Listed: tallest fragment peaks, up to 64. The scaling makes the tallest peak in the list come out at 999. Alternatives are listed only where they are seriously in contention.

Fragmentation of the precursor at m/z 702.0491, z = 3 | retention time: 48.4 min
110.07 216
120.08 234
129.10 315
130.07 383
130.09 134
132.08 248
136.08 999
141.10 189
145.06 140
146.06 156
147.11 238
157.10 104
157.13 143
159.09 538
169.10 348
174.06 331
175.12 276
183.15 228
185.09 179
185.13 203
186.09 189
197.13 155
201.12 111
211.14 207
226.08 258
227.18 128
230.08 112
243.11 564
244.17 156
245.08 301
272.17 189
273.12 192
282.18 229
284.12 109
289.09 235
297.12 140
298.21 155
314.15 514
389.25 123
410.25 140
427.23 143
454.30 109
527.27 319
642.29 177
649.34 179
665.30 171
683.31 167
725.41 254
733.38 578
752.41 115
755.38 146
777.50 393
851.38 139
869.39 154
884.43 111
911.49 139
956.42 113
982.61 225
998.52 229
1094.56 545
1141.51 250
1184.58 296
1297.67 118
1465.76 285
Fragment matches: 175.12 [y1]; 389.25 [y3]; 725.41 [y7]; 911.49 [y8]; 998.52 [y9]; 1184.58 [y11]; 1297.67 [y12]; 649.34 [y12^2]; 1465.76 [y14]; 733.38 [y14^2]; 243.11 [b2]; 314.15 [b3]; 427.23 [b4]; 226.08 [b2-NH3]; 297.12 [b3-NH3]; 282.18 [PAL internal]; 298.21 [ALL internal]; 110.07 [imm(H)]; 159.09 [imm(W)]
Candidates:
#1 NQALLVPALGESWGHAATIR, probability 99%
Mods: none; Calculated mass: 2103.1225 Da; Share of listed intensity explained: 35%; Backbone bonds with an ion: 11 of 19; Organism: Homo sapiens; Residues whose order the peaks leave open: N1-Q2, L5-V6, P7-A8, G10-E11, G14-A17, T18-I19

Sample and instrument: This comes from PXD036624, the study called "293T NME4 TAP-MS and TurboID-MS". Derived from Homo sapiens. Sample details: strain: HEK293T; material: cells; treatment: bait: NME4. The protein sample was treated with trypsin for digestion. Run on Q Exactive HF, fragmented with HCD.